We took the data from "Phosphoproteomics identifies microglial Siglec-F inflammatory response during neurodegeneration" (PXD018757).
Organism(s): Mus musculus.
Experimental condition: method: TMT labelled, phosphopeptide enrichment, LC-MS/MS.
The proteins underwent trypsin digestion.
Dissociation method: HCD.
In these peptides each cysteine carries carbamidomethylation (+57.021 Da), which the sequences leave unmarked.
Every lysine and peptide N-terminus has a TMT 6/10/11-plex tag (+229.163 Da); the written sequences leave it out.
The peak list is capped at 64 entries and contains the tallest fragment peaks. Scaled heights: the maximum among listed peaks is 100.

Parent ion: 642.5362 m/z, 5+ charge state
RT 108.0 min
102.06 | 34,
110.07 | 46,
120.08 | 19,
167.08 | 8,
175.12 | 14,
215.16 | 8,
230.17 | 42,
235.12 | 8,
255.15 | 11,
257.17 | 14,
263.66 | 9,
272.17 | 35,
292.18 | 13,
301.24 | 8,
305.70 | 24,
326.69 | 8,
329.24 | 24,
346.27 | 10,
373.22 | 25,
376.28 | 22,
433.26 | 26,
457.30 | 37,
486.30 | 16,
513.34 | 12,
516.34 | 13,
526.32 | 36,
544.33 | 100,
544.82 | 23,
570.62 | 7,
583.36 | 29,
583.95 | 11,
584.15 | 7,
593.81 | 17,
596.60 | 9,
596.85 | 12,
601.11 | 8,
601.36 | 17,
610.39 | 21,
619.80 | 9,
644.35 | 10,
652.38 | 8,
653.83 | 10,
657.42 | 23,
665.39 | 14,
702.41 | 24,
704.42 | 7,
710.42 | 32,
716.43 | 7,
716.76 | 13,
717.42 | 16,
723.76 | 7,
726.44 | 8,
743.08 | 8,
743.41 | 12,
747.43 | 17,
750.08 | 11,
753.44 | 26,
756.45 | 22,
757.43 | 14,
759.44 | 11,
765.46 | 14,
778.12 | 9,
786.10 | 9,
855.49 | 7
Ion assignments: 102.06 = Imm-E, 175.12 = y1, 230.17 = intact tag, 255.15 = y2-NH3, 272.17 = y2, 292.18 = y5++, 301.24 = a1, 326.69 = y6-H3PO4++, 329.24 = b1, 373.22 = y3, 457.30 = b2, 486.30 = y4, 516.34 = a3, 526.32 = b3-H2O, 544.33 = b3, 583.36 = y5, 652.38 = y6-H3PO4, 657.42 = b4, 665.39 = b8++, 756.45 = b10-H3PO4++, 765.46 = y7-H3PO4
Candidate sequences:
#1 VQSLEGEKLS[Phospho]PKS[Phospho]DIS[Phospho]PLTPR (95%)
Modifications: phosphorylation on S10, phosphorylation on S13 and phosphorylation on S16 | Calculated monoisotopic mass: 3207.6203 Da | Error: +7.6 ppm | Intensity explained: 47% | Protein: Microtubule-associated protein 1B (Map1b, P14873) | Location: 1766-1786 | Neutral mass: 3207.645 Da | Stretches of unproven order: E5-K8, L9-S16